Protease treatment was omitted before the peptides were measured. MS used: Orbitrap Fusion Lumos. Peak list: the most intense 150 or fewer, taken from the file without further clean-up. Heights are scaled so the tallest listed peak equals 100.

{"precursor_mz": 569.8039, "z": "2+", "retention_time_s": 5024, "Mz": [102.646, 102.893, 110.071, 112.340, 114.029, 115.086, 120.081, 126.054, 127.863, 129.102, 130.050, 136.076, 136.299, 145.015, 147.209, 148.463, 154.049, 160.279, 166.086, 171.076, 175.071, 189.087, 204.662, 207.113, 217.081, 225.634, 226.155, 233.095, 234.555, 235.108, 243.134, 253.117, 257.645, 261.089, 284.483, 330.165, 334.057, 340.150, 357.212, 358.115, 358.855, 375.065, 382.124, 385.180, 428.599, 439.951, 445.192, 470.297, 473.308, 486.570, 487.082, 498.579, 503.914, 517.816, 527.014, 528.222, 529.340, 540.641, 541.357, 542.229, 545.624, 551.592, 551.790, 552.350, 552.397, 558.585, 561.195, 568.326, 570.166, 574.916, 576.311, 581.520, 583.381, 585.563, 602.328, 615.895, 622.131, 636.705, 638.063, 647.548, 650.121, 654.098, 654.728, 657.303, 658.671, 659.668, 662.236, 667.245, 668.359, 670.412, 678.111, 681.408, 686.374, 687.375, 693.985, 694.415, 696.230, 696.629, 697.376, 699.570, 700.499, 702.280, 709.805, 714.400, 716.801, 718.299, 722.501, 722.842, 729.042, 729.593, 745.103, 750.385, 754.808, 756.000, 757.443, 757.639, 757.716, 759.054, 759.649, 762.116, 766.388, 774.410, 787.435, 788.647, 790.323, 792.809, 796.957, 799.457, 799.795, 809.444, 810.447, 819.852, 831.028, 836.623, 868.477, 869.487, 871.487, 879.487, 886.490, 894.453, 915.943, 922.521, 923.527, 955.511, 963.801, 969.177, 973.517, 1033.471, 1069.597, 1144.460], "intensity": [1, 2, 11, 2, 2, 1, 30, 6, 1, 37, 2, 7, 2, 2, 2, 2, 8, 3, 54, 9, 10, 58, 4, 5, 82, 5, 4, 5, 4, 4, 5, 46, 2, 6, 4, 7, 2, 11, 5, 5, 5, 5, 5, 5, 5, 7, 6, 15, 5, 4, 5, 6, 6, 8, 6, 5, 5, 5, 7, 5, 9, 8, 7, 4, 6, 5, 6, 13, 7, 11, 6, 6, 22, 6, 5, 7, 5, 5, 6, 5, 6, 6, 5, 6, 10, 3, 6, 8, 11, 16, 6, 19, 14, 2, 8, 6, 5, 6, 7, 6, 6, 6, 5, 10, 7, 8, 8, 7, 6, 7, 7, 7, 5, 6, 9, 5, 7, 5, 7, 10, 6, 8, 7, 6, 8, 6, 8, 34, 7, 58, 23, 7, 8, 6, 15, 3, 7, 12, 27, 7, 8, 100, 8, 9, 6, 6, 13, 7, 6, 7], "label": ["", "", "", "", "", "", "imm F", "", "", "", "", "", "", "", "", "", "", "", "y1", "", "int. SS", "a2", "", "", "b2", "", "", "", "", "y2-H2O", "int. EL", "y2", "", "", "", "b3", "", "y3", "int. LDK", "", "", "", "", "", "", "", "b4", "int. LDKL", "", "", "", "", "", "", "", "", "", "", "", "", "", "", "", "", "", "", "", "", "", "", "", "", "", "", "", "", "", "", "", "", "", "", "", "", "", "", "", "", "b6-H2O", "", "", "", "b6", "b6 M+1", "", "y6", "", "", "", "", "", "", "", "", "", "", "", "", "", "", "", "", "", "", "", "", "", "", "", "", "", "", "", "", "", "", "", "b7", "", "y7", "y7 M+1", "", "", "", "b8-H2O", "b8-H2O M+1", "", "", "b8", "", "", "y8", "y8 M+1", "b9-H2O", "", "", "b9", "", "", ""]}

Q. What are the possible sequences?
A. SELDKLLSSF
Match probability: 0.99

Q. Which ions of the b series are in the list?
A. b2, b3, b4, b6, b7, b8 and b9.

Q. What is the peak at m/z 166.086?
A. The signal at m/z 166.086 is annotated y1: the last residue (F), charge 1+.

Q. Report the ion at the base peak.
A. That's y8 at m/z 922.521, in other words the last 8 residues (LDKLLSSF), charge 1+.